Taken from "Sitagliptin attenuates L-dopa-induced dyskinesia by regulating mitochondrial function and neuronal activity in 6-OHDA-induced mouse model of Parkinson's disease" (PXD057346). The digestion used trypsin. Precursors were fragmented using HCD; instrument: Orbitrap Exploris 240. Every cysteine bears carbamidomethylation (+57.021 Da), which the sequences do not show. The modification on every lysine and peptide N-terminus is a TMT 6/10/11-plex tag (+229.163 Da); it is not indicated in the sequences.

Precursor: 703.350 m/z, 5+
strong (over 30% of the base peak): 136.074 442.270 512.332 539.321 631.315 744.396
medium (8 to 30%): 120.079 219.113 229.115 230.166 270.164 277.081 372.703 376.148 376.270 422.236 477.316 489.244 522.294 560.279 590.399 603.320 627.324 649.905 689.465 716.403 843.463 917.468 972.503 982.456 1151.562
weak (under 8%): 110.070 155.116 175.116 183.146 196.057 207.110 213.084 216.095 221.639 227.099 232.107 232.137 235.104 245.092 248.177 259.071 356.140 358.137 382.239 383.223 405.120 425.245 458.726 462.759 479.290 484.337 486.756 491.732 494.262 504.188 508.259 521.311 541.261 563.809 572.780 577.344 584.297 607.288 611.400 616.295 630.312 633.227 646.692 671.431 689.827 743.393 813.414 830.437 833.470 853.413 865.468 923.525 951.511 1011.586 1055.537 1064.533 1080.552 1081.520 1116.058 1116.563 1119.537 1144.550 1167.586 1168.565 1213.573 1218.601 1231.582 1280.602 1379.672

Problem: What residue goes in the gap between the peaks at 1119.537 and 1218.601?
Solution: A difference of 99.064 is observed; it matches valine (V), residue mass 99.068.

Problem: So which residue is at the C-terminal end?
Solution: That is arginine (R).

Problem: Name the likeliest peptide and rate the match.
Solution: SGDAAIVEM[+15.9949]VPGKPM[+15.9949]CVESFSQYPPLGR
Match probability: 99%

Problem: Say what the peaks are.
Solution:
120.079,F immonium
136.074,Y immonium
175.116,y1
207.110,int SF-CO
216.095,int SQ
221.639,y4(2+)
229.115,int VE
230.166,tag ion
232.137,y2
235.104,int SF
245.092,int PM[+15.9949]
259.071,int EM[+15.9949]-H2O
270.164,y5(2+)
277.081,int EM[+15.9949]
358.137,int VEM[+15.9949]-H2O
376.148,int VEM[+15.9949]
405.120,int PM[+15.9949]C
425.245,y4-NH3
442.270,y4
489.244,b3
504.188,int PM[+15.9949]CV
512.332,int PGK
522.294,y5-NH3
539.321,y5
560.279,b4
603.320,a5
611.400,int VPGK
631.315,b5
633.227,int PM[+15.9949]CVE
716.403,a6
744.396,b6
813.414,y7-NH3
830.437,y7
843.463,b7
865.468,b13(2+)
917.468,y8
972.503,b8
1055.537,b9-CH4SO
1064.533,y9
1119.537,b9
1151.562,y10
1218.601,b10
1280.602,y11
1379.672,y12

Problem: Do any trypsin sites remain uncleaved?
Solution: The peptide contains none.

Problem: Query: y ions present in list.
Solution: y1, y2, y4, y5, y7, y8, y9, y10, y11 and y12.

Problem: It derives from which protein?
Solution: Elongation factor 1-alpha 2 (Eef1a2, P62631), residues 396 to 423.

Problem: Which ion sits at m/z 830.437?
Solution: The peak at m/z 830.437 is assigned to y7, which represents the last 7 residues (QYPPLGR), charge 1+.